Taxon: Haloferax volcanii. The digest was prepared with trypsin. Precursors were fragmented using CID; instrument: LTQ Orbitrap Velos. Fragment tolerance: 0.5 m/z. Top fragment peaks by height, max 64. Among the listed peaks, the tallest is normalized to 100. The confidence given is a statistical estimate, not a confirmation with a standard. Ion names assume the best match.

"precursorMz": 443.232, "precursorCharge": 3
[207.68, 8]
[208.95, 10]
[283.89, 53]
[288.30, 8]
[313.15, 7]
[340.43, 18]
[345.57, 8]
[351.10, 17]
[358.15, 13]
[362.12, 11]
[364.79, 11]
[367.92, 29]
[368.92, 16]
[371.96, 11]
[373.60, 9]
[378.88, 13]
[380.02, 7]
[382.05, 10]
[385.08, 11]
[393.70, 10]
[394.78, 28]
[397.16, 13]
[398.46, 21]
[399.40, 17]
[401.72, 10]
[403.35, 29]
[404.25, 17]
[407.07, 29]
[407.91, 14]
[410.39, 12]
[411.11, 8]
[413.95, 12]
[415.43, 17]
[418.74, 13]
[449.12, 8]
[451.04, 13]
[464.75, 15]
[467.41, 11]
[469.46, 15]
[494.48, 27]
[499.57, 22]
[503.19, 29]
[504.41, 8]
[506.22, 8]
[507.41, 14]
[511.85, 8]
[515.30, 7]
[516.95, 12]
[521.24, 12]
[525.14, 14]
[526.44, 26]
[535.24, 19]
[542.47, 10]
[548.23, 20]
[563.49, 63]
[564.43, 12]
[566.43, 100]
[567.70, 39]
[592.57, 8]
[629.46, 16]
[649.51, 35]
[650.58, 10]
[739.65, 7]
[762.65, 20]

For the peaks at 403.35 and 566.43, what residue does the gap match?
Spacing 163.08 -> tyrosine (Y), residue mass 163.06.

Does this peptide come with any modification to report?
None.

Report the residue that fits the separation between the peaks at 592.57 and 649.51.
Measured gap 56.94 versus residue mass 57.02: a match to glycine (G).

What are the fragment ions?
* 566.43 = y(4)
* 563.49 = y(9)++
* 283.89 = y(4)++
* 649.51 = b(6)
* 403.35 = y(3)
* 499.57 = y(8)++
* 762.65 = b(7)
* 340.43 = y(5)++
* 650.58 = b(6) 13C
* 382.05 = b(7)++
* 592.57 = b(5)
* 288.30 = y(2)
* 511.85 = b(9)-H2O++
* 313.15 = b(3)-H2O

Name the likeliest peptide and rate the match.
AMKNFGIYDLR
Match probability: 99%
Alternative assignments: none in contention